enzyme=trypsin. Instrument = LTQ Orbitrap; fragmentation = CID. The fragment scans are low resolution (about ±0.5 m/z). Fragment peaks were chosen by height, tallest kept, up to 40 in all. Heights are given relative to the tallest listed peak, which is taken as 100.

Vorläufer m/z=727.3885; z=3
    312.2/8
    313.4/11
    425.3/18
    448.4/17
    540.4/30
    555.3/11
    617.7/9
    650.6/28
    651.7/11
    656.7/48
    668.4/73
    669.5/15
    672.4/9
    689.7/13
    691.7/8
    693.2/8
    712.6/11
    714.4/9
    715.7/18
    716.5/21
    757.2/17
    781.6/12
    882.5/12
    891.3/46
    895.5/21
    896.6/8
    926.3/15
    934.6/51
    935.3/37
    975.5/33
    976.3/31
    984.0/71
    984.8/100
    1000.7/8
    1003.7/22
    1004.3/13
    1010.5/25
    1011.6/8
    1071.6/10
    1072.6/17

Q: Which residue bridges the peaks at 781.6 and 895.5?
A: That is a gap of 113.9, so it matches asparagine (N) (residue mass 114.0).

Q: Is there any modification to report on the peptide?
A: The answer is no.

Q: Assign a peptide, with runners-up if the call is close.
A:
1. NVVSPKIEGFVDNIQDIHR: 99%

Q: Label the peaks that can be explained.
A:
312.2: y(2)+
313.4: b(6)++
425.3: y(3)+
448.4: y(7)++
540.4: y(4)+
555.3: y(9)++
656.7: y(17)+++
668.4: y(5)+
669.5: y(5)+ M+1
689.7: y(18)+++
757.2: b(14)++
781.6: y(6)+
891.3: y(15)++
895.5: y(7)+
896.6: y(7)+ M+1
934.6: y(16)++
935.3: b(17)++
984.0: y(17)++
1003.7: b(18)++
1010.5: y(8)+
1011.6: y(8)+ M+1
1071.6: b(10)+

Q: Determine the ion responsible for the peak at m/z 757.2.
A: That's b(14)++ at m/z 757.2, in other words the first 14 residues (NVVSPKIEGFVDNI), charge 2+.

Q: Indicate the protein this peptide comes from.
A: Peptide ABC transporter substrate-binding protein (GFL91_20535, A0A8I2GSC9, Rhizobium leguminosarum), residues 500 to 518; it is shared, with other genes numbering 1.

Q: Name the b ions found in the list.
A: b6, b10, b14, b17 and b18.